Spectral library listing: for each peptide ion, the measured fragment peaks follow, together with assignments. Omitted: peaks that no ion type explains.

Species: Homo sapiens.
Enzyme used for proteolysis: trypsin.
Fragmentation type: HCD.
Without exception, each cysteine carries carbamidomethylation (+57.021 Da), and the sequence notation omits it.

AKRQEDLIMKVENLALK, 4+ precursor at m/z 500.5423
147.113,66 y1
260.143,18 MK internal
260.197,42 y2
331.234,31 y3
357.181,12 ENL internal
364.690,69 b6++
421.230,44 b7++
457.790,27 y8++
477.771,31 b8++
496.287,35 precursor-NH3++++
523.308,42 y9++
543.293,48 b9++
558.363,16 y5
579.849,40 y10++
600.674,12 y15+++
601.006,18 y15+++ isotope
613.346,15 b5
687.402,100 y6
721.398,12 b12++
728.367,50 b6
778.418,15 b13++
786.475,74 y7
834.960,36 b14++
841.455,49 b7
861.964,12 b15-NH3++
870.480,15 b15++
914.568,35 y8
954.539,42 b8
1085.573,32 b9
Est. probability: 0.99

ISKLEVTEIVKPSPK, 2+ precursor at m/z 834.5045
129.102,86 y1-H2O
147.113,4 y1
198.124,3 SK-H2O internal
216.134,34 SK internal
243.132,4 LE internal
244.165,33 y2
311.206,8 b3-H2O
329.218,26 b3
410.239,13 y4-H2O
414.309,3 a4
424.292,34 b4-H2O
428.250,65 y4
442.303,43 b4
443.251,4 LEVT internal
470.297,5 KLEV internal
543.347,4 a5
553.335,8 b5-H2O
556.346,47 y5
571.345,30 b5
652.400,4 b6-H2O
655.413,29 y6
670.410,42 b6
734.444,61 y13++
753.454,3 b7-H2O
768.493,25 y7
771.459,9 b7
777.960,39 y14++
882.489,5 b8-H2O
897.544,31 y8
900.498,12 b8
998.591,100 y9
1013.589,17 b9
1094.648,4 b10-H2O
1097.657,71 y10
1112.663,24 b10
1208.688,4 y11-H2O
1226.700,96 y11
1240.752,11 b11
1339.784,63 y12
1424.827,10 b13
Est. probability: 0.99

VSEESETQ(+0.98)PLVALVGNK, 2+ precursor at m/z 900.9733
147.114,3 y1
169.099,3 b2-H2O
187.109,4 b2
199.073,3 SE-H2O internal
217.084,4 SE internal
259.095,6 EE internal
261.157,2 y2
298.143,10 b3-H2O
316.152,5 b3
318.180,43 y3
328.117,3 SEE-H2O internal
346.127,10 SEE internal
417.200,3 a4
417.250,19 y4
427.185,4 b4-H2O
445.197,19 b4
514.219,6 b5-H2O
530.335,15 y5
532.231,6 b5
601.372,33 y6
633.277,3 a6
643.261,8 b6-H2O
661.274,12 b6
700.440,7 y7
744.310,9 b7-H2O
762.321,8 b7
807.919,4 y15++
851.436,3 y16++
863.370,3 a8
873.355,17 b8-H2O
891.366,25 b8
891.968,24 precursor-H2O++
910.580,100 y9
1039.623,27 y10
1101.504,3 b10
1140.672,37 y11
1182.559,4 b11-H2O
1200.572,7 b11
1269.718,17 y12
1271.600,5 b12
1356.748,24 y13
1366.696,2 b13-H2O
1384.695,5 b13
1465.762,3 b14-H2O
1483.763,7 b14
1485.784,9 y14
Est. probability: 0.99

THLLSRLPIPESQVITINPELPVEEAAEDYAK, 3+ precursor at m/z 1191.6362
239.114,41 b2
326.171,12 PVE internal
340.186,15 IPE internal
352.197,26 b3
429.197,58 VEEA internal
442.191,18 PESQ internal
454.232,9 INPE internal
496.242,9 y4
524.271,90 PIPES internal
541.261,26 PESQV internal
597.289,9 PVEEAA internal
625.282,10 y5
654.345,12 PESQVI internal
696.316,11 y6
708.415,9 b6
727.907,23 b13-H2O++
736.912,44 b13++
767.350,10 y7
786.448,44 b14++
821.497,19 b7
842.987,13 b15++
884.509,23 b16-H2O++
896.398,13 y8
941.050,12 b17-H2O++
1003.640,19 a9
1025.440,9 y9
1031.635,100 b9
1221.562,71 y11
1334.643,16 y12
1560.741,54 y14
1674.784,27 y15
Est. probability: 0.99

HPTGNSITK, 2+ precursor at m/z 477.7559
110.072,100 Imm-H
129.103,28 y1-H2O
130.087,16 y1-NH3
147.114,27 y1
187.145,10 IT-CO internal
201.124,5 SI internal
202.083,10 NS internal
215.140,5 IT internal
230.151,4 y2-H2O
235.120,26 b2
248.162,11 y2
409.226,14 y8++
468.753,15 precursor-H2O++
576.255,3 b6-H2O
594.267,6 b6
619.345,5 y6
689.340,4 b7-H2O
702.382,5 y7-H2O
720.393,10 y7
790.395,3 b8-H2O
799.435,3 y8-H2O
817.452,22 y8
Est. probability: 0.99